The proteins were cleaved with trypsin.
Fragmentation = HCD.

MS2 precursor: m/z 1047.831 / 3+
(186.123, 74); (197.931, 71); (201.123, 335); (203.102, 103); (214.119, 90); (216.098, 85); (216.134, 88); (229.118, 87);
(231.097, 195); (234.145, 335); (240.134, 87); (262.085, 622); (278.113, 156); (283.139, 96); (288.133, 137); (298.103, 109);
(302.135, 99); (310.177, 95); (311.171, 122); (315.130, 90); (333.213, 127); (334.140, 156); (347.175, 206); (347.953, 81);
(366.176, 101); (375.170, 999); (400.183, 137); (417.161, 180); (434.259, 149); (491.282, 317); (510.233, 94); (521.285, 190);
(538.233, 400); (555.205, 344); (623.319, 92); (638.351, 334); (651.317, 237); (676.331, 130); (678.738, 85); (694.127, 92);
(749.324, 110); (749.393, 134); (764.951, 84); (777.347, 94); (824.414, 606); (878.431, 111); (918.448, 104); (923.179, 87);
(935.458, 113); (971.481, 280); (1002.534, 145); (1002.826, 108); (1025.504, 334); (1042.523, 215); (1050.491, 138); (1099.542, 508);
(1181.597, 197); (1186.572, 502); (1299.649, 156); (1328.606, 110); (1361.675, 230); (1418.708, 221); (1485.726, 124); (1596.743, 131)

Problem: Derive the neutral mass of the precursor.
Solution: (m/z − 1.00728) × 3 = 3140.471 Da.

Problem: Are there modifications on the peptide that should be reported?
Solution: Yes. To report: oxidation on M1.

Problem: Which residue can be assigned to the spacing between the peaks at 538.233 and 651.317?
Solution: Between the peaks lies a gap of 113.084, matching leucine or isoleucine (L/I), for which the residue mass is 113.084.

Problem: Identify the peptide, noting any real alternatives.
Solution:
1) M(+15.99)NIYIGNLDYNVTEADLSGAFGEFGTVSK (0.99)

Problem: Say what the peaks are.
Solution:
375.17,b3
262.09,b2
824.41,y8
1099.54,y11
1186.57,y12
538.23,b4
201.12,internal VT
234.15,y2
638.35,y6
491.28,y5
971.48,y9
651.32,b5
1042.52,y10
347.18,a3
231.10,internal TE
417.16,internal TEAD
278.11,internal YN
1299.65,y13
334.14,internal FGE
434.26,y4
1050.49,b9
400.18,internal GNLD
1596.74,y16-18
333.21,y3
1485.73,y15
311.17,b3-64
935.46,b8
203.10,internal TE-28
302.14,internal TEA
623.32,a5
214.12,internal NV
216.13,y2-18
229.12,internal LD
216.10,internal SGA
186.12,internal NV-28

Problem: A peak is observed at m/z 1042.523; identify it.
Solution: m/z 1042.523 represents y10, namely the last 10 residues (AFGEFGTVSK), charge 1+.

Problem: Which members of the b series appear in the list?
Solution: b2, b3, b4, b5, b8 and b9.